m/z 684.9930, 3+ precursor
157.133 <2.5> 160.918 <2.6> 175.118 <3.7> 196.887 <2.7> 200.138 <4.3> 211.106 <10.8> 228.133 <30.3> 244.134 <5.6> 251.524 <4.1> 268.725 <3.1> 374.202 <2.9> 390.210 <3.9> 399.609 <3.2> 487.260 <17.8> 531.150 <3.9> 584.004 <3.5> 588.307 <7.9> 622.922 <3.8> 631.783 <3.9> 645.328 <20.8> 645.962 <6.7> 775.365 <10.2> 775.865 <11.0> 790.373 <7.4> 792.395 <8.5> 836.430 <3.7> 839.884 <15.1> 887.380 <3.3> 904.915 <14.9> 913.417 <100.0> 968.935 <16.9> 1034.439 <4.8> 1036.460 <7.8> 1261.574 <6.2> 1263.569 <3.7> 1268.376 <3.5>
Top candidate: VQFEERVEDEFGTPQSR (confidence 0.99)
Formula: C88H133N25O32
Theoretical neutral mass: 2051.9548 Da
Mass error: +1.1 ppm
Backbone bonds with an ion: 10 of 16
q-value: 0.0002
Stretches of unproven order: V1-Q2, E5-E8, D9-E10, Q15-S16
Peak identities: y1 = 175.118; y3 = 390.210; y4 = 487.260; y4++ = 244.134; y5 = 588.307; y6 = 645.328; y7 = 792.395; y9 = 1036.460; y13++ = 775.365; y14++ = 839.884; y15++ = 913.417; b2 = 228.133; b10 = 1261.574; y16-NH3++ = 968.935; b2-NH3 = 211.106; a2 = 200.138; y13++ M+1 = 775.865

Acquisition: The sample was taken from Mycolicibacterium smegmatis. Sample conditions: material: cells; genotype: wild type (untagged); time: stationary phase (24 h); medium: Middlebrook 7H9 with 0.2% glycerol and 0.05% Tween 80; extract: anti-FLAG immunoprecipitation eluate. Proteolysis was carried out with trypsin. Acquired on Orbitrap Fusion Lumos with HCD.